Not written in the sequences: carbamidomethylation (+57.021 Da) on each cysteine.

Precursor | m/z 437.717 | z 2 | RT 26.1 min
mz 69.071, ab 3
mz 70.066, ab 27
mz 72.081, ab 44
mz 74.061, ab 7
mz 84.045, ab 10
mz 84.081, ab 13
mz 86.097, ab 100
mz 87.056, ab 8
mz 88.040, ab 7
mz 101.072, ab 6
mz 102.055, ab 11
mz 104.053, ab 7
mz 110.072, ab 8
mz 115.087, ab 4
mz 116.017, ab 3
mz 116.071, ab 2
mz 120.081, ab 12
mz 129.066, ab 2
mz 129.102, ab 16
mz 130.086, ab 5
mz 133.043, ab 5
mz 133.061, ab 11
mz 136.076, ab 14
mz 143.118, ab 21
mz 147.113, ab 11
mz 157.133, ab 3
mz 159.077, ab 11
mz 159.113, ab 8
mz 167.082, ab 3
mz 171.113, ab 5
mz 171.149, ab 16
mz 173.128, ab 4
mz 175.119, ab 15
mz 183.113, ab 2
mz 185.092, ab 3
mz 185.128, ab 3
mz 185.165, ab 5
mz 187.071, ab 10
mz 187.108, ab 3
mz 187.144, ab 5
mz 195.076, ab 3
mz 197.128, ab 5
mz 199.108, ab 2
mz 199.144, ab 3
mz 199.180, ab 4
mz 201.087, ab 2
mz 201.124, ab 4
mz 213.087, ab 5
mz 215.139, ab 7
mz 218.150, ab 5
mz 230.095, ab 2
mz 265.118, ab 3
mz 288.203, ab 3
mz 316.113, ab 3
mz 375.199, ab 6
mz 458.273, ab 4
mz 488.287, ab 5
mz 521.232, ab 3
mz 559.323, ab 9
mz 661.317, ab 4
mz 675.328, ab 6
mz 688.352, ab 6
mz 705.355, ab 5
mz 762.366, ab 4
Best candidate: DAEALAER
Confidence in the match: confident, 99%
Competing matches: none
Modified residues: none
Calculated mass: 873.4192 Da
Bond coverage: 5 of 7
Source protein: Axoneme-associated protein GASP-180 (GL50803_0013475, A0A644F9I4)
Annotation:
84.045: immonium E-H2O
86.097: immonium L/I
88.040: a1
102.055: immonium E
159.077: a2
175.119: y1
187.071: b2
316.113: b3
375.199: y3
488.287: y4
559.323: y5
688.352: y6

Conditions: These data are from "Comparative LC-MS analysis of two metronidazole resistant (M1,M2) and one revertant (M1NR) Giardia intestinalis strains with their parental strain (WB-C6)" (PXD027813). The sample was sourced from Giardia lamblia ATCC 50803. Experimental condition: material: trophozoite cells; medium: TYI-S-33; strain: WB-C6; genotype: parental, metronidazole sensitive. The enzyme used for digestion was trypsin. How were the spectra acquired? On Q Exactive Plus, using HCD.